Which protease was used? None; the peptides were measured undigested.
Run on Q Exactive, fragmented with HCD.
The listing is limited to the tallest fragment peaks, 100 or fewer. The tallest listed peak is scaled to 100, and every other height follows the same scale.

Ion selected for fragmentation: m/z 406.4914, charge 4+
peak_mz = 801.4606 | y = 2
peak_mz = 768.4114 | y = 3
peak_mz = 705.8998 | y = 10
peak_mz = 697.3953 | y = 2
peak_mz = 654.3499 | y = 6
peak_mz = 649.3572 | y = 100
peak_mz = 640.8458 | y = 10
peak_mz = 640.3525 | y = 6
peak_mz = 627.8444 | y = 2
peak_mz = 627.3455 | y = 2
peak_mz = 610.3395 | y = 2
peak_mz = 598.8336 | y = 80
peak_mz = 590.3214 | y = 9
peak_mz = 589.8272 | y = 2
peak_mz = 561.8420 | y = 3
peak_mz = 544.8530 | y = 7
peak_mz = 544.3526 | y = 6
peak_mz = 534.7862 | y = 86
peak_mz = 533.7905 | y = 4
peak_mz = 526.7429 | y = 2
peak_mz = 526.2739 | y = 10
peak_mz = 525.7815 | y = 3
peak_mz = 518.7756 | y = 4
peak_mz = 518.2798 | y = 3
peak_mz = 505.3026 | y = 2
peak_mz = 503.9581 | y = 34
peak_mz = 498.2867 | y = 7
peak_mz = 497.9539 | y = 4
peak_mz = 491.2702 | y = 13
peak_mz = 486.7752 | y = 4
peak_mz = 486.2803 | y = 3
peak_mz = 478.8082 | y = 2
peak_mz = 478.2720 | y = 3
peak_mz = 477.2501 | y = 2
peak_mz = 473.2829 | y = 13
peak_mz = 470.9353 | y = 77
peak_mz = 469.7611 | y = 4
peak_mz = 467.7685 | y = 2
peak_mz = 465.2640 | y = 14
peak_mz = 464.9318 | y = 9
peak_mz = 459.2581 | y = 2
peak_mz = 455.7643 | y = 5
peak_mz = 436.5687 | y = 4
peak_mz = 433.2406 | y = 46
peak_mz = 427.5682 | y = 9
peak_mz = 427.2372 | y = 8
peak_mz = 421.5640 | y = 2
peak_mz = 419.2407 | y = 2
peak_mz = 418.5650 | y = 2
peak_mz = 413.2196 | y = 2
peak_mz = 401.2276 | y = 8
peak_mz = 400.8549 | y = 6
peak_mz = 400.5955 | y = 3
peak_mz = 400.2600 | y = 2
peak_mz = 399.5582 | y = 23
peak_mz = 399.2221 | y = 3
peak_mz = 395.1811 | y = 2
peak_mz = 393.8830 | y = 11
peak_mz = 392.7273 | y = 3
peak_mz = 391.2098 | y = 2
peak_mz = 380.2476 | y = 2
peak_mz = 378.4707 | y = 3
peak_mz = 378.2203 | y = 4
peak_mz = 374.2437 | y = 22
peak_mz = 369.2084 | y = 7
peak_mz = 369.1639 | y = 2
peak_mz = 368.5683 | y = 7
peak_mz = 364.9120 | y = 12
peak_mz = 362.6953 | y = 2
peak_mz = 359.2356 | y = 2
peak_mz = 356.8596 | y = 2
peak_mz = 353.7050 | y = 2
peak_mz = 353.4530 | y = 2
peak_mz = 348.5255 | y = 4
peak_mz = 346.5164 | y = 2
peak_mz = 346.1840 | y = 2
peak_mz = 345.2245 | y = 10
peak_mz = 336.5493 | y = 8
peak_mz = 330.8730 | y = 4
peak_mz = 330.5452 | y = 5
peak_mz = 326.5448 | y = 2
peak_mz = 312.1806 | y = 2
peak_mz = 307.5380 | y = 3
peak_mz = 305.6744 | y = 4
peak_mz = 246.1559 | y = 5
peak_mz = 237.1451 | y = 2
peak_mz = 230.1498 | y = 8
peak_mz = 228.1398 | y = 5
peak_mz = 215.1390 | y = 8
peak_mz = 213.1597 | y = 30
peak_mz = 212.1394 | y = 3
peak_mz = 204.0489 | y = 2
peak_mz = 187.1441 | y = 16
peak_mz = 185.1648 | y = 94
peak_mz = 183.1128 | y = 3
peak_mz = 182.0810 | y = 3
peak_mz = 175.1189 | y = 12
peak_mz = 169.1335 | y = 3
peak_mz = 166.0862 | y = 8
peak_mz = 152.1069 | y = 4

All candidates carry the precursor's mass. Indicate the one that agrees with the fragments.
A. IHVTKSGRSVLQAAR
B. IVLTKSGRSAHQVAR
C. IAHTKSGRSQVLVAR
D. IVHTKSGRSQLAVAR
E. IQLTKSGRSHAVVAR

B, sequence IVLTKSGRSAHQVAR.

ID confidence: 0.99
Peak annotations:
- 175.12: y1
- 185.16: a2
- 187.14: int LT-28
- 212.14: int TK-18
- 213.16: b2
- 215.14: int LT
- 230.15: int TK
- 237.15: y4^2
- 246.16: y2
- 305.67: y5^2
- 345.22: y3
- 353.45: y13^4
- 353.71: y13^4+i
- 356.86: y10^3
- 378.22: y14^4
- 378.47: y14^4+i
- 399.56: y11^3
- 433.24: y12^3
- 470.94: y13^3
- 473.28: y4
- 491.27: y9^2
- 503.96: y14^3
- 525.78: y10-18^2
- 526.27: y10-17^2
- 534.79: y10^2
- 589.83: y11-18^2
- 590.32: y11-17^2
- 598.83: y11^2
- 610.34: y5
- 640.35: y12-18^2
- 640.85: y12-17^2
- 649.36: y12^2
- 705.90: y13^2
- 768.41: y7